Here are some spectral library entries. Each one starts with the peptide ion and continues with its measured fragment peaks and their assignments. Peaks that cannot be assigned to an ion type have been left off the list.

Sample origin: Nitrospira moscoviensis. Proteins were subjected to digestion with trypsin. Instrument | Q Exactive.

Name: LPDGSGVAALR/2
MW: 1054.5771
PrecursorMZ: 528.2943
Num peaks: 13
86.0966 999 immonium L/I
175.1188 467 y1
183.1484 637 a2
211.1433 314 b2
288.2036 119 y2
359.2364 112 y3
430.2765 193 y4
471.7504 371 y10++
586.3639 305 y6
673.3958 151 y7
730.4172 491 y8
845.4343 512 y9
942.4826 140 y10
Confidence: 99%

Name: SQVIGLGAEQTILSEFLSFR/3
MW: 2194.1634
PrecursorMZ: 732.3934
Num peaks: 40
175.1184 198 y1
183.1115 52 internal LS-H2O
185.1641 57 internal VI-CO
187.1431 65 internal TI-CO
199.0700 107 b2-NH3
201.0861 44 internal AE
201.1221 49 internal LS
212.1022 85 internal QT-H2O
213.1583 62 internal VI
215.1375 47 internal TI
216.0969 999 b2
217.0809 59 internal SE
228.1330 97 internal QV
230.1126 51 internal QT
235.1066 50 internal SF
240.0968 60 internal EQ-H2O
258.1076 118 internal EQ
261.1570 43 internal FL
270.1795 44 internal VIG
298.1406 40 b3-NH3
299.1697 78 internal GLGA
305.1601 47 y2-NH3
315.1646 512 b3
322.1868 99 y2
409.2164 284 y3
428.2510 50 b4
485.2717 61 b5
522.3046 189 y4
598.3563 88 b6
669.3676 310 y5
726.4149 42 b8
798.4102 195 y6
855.4650 62 b9
885.4415 616 y7
980.5197 66 y8-H2O
998.5255 700 y8
1066.5466 73 b11-H2O
1111.6102 195 y9
1212.6577 138 y10
1323.6907 39 y11-NH3
Confidence: 99%

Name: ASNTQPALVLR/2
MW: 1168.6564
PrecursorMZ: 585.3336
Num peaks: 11
84.0447 117 immonium Q-NH3
86.0966 380 immonium L/I
87.0557 276 immonium N
101.0710 92 immonium Q
112.0874 127 immonium R-NH3
159.0754 116 b2
175.1185 293 y1
288.1997 91 y2
356.1523 102 b4-H2O
668.4449 999 y6
796.4996 133 y7
Confidence: 99%

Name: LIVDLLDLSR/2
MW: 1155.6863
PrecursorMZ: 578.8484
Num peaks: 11
86.0966 999 immonium L/I
175.1183 127 y1
199.1794 566 a2
227.1732 226 b2
328.1858 64 internal IVD
375.2313 131 y3
490.2607 57 y4
603.3424 100 y5
716.4225 124 y6
831.4448 172 y7
930.5173 290 y8
Confidence: 99%